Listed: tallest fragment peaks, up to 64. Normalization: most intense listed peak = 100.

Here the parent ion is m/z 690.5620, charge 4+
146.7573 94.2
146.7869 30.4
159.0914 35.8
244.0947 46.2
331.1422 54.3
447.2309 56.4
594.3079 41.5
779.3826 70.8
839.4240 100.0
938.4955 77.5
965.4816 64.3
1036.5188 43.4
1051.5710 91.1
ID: GADSWM(+15.99)AVESHAAEHQASVNAFSNAR, uncertain
Precursor neutral mass: 2758.219 Da
Assignments:
- 447.2309: y4
- 594.3079: y5
- 779.3826: y7
- 965.4816: y9
- 1036.5188: y10
- 244.0947: b3
- 159.0914: immonium W

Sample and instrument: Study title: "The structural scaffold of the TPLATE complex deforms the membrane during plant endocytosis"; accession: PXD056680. The sample analysed here came from Arabidopsis thaliana. Digestion was done with trypsin.